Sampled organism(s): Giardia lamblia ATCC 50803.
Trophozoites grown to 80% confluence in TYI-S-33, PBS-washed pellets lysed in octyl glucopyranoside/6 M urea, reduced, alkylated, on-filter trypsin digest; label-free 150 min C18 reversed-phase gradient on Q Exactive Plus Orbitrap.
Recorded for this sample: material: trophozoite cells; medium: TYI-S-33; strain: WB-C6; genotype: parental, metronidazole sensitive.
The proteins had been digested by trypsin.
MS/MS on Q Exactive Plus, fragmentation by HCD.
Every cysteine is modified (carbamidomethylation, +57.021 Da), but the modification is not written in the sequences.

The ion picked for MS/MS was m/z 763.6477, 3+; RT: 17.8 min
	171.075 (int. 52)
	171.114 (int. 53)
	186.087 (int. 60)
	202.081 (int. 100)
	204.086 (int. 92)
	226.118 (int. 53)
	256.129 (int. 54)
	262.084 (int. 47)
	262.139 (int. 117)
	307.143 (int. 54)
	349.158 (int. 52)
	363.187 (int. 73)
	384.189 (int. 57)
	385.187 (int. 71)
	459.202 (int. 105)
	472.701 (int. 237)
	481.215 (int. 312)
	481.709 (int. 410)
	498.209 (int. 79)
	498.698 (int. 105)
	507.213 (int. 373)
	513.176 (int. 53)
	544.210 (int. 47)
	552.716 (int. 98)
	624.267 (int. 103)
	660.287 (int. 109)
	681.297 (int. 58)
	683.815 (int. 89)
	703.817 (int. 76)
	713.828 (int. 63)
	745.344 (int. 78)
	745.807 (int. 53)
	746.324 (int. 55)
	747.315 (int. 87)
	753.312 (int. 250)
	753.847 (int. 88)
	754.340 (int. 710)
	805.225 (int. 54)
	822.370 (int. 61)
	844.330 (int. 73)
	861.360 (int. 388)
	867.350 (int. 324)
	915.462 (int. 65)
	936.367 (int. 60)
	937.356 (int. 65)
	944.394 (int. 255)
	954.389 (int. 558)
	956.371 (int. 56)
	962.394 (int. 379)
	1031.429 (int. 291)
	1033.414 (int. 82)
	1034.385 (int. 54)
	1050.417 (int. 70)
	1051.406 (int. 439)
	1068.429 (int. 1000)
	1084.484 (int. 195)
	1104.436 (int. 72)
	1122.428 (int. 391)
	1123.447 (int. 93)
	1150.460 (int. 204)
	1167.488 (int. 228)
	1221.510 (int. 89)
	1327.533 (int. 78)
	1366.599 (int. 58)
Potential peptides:
1) KGETEDSNTCVNSNECTTDK [0.99]
Elemental formula: C86H141N27O42S2
Matched intensity: 61%
Protein match: VSP (GL50803_0014331, E2RU28)
Residues the ladder does not order: K1-T4, E5-D6, C16-T17, D19-K20
Ion assignments: y9 1068.429 | y8 954.389 | y9-NH3 1051.406 | b9++ 481.709 | b10 1122.428 | b8 861.360 | b9 962.394 | y7 867.350 | b9-H2O 944.394 | y6 753.312 | b9-H2O++ 472.701 | y10 1167.488 | y10-NH3 1150.460 | y2 262.139 | b6 660.287 | y5 624.267 | int(SN) 202.081 | b10-H2O++ 552.716 | b11 1221.510 | b7 747.315 | y11 1327.533 | y3 363.187 | b8-NH3 844.330 | b10-H2O 1104.436 | y9-H2O 1050.417 | y16++ 937.356 | y8-H2O 936.367 | int(TC) 262.084